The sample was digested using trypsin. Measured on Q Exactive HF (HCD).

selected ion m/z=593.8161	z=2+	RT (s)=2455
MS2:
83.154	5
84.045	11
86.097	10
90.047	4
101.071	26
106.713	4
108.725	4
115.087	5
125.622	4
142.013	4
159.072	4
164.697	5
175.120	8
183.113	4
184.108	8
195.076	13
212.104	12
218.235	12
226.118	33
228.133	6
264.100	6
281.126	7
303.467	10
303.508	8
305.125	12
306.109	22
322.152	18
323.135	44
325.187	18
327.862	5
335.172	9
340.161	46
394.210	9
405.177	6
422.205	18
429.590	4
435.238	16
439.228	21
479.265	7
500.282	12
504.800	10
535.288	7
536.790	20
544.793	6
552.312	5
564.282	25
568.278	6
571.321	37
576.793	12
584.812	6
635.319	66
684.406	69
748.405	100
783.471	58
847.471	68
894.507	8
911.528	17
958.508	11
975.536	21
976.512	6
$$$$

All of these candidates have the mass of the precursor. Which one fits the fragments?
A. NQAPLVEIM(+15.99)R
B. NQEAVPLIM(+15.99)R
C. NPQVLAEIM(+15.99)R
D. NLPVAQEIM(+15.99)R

(C)

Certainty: 0.99
Peaks accounted for:
84.045	imm(E-H2O)
86.097	imm(L/I)
101.071	imm(Q)
175.120	y1
184.108	a2
195.076	b2-NH3
212.104	b2
226.118	int PQ
228.133	int QV
305.125	y2-NH3
322.152	y2
323.135	b3-NH3
325.187	int PQV
340.161	b3
422.205	b4-NH3
435.238	y3
439.228	b4
479.265	y8-H2O++
500.282	y4-CH4SO
535.288	b5-NH3
536.790	y9++
552.312	b5
564.282	y4
571.321	y5-CH4SO
584.812	parent-H2O++
635.319	y5
684.406	y6-CH4SO
748.405	y6
783.471	y7-CH4SO
847.471	y7
911.528	y8-CH4SO
958.508	y8-NH3
975.536	y8